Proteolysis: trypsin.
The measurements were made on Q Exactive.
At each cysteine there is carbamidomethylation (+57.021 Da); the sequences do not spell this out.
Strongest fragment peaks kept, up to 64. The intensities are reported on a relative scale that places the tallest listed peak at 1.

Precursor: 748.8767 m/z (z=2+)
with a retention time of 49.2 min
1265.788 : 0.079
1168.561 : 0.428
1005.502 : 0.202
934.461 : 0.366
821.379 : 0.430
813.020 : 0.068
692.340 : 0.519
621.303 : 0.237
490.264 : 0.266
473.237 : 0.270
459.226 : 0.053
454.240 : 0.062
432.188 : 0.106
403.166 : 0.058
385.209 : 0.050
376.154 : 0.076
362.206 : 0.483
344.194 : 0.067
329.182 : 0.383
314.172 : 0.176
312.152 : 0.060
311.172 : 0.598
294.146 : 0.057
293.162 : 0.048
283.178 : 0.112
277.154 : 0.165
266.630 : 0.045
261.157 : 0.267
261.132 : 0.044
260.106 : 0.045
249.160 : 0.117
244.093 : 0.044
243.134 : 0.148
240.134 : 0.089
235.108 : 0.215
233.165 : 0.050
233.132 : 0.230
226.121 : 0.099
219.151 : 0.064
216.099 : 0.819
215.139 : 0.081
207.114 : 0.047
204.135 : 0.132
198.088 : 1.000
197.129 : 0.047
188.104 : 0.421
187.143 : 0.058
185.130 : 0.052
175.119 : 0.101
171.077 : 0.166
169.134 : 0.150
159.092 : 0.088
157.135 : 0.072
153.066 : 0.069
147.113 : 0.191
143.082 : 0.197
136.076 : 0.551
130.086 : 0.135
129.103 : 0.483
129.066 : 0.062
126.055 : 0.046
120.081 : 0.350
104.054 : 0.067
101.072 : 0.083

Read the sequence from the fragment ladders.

The 2+ precursor at m/z 748.8767 corresponds to a neutral mass of 1495.739 Da.

Stepping through the y ions from the C-terminus, beginning from water plus a proton (19.018):
y1 147.113: +128.095 = K
y2 204.135: +57.022 = G
y3 261.157: +57.022 = G
y4 362.206: +101.049 = T
y5 490.264: +128.058 = Q
y6 621.303: +131.039 = M
y7 692.340: +71.037 = A
y8 821.379: +129.039 = E
y9 934.461: +113.082 = L/I
y10 1005.502: +71.041 = A
y11 1168.561: +163.059 = Y
Interval from the last y ion to the full peptide (MH+): 328.19 = an unread stretch

b ladder as read from the N-terminus, with a proton (1.007) as the base:
b2 216.099: +215.092 = a gap that could be N + T, or Q + S
b3 329.182: +113.083 = L/I

Combined: <215.092>LYALEAMQTGGK. These steps give only the mass of each gap. Any L could be I.

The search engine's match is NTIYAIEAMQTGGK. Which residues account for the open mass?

The gap of 215.092 is NT, calculated 215.091.
The whole peptide comes to 1495.734 Da, against 1495.739 measured.

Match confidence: confident
Matched peaks: 147.113 y1, 204.135 y2, 261.157 y3, 362.206 y4, 490.264 y5, 621.303 y6, 692.340 y7, 821.379 y8, 934.461 y9, 1005.502 y10, 1168.561 y11, 216.099 b2, 329.182 b3, 129.103 y1-H2O, 130.086 y1-NH3, 344.194 y4-H2O, 473.237 y5-NH3, 459.226 y9-NH3²⁺, 198.088 b2-H2O, 311.172 b3-H2O, 312.152 b3-NH3, 188.104 a2, 157.135 internal AI-CO, 185.130 internal AI, 187.143 internal TI-CO, 197.129 internal TI-H2O, 207.114 internal YA-CO, 215.139 internal TI, 235.108 internal YA, 243.134 internal IE, 249.160 internal IY-CO, 260.106 internal MQ, 277.154 internal IY, 314.172 internal AIE, 385.209 internal AIEA, 432.188 internal AMQT, 101.072 imm. Q, 104.054 imm. M, 136.076 imm. Y